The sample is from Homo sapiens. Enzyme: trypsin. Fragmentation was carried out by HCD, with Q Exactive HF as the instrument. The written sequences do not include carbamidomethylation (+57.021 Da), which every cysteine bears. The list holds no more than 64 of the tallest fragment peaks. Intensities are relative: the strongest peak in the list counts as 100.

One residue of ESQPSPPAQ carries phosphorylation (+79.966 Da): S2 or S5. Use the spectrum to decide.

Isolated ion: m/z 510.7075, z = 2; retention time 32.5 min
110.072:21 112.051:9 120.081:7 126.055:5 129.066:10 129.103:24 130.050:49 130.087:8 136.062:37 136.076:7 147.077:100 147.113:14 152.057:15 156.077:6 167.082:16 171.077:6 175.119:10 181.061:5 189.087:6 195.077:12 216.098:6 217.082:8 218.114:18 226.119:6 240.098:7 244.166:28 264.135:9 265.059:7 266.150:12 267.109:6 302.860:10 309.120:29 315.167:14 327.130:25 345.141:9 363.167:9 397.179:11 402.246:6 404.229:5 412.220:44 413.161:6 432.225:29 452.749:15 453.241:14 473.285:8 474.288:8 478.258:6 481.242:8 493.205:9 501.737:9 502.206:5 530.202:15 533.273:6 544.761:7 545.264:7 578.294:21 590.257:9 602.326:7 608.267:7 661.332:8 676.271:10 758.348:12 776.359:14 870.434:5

Fits S5, not S2: b2+ at 217.082, b3+ at 345.141 and y6+ at 676.271. The modified residue is S5: ESQPS[+79.9663]PPAQ.

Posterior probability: 0.99
Explained peaks: 129.066: y1-H2O+ | 130.050: y1-NH3+ | 147.077: y1+ | 189.087: a2+ | 217.082: b2+ | 218.114: y2+ | 266.150: int PPA | 315.167: y3+ | 327.130: b3-H2O+ | 345.141: b3+ | 412.220: y4+ | 481.242: y5-H3PO4+ | 530.202: int PS[+79.9663]PPA | 578.294: y6-H3PO4+ | 608.267: b6-H3PO4+ | 676.271: y6+ | 776.359: b8-H3PO4+